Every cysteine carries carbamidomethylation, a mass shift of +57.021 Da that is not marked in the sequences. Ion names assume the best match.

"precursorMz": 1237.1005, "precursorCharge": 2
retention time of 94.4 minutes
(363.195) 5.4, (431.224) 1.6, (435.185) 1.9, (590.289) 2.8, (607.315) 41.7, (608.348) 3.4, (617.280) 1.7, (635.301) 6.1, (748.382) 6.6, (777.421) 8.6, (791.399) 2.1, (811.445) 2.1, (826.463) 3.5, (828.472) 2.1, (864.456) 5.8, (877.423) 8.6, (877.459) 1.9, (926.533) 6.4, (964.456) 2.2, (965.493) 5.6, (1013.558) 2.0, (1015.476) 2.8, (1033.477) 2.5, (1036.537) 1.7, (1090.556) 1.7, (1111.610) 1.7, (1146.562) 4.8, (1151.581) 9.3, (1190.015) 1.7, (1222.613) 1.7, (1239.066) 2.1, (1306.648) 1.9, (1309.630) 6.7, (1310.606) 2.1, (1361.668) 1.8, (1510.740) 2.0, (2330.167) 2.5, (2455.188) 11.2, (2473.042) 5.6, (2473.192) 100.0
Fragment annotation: y3 +STR at 363.195, y5 +PF at 607.315, y7 +GL at 777.421, y8 +S at 864.456, y9 +T at 965.493, y10 +A at 1036.537, y13 +GTD at 1309.630, b4 at 435.185, b6 +SL at 635.301, b7 +L at 748.382, b8 +E at 877.423, b9 +S at 964.456, y5-NH3 at 590.289, b10-H2O at 1033.477, b11-H2O at 1146.562, precursor at 2473.192
Rank 1: ADTFSLLESSLGTDATSGLPFSTR
Confidence: almost certain
Modifications: none | Explained intensity: 74% | Residues whose order the peaks leave open: A1-F4, S5-L6, S10-L11, G12-D14, G18-L19, P20-F21, S22-R24

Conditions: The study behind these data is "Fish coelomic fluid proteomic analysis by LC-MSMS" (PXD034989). The digest was prepared with trypsin. Mass spectrometer used: timsTOF Pro.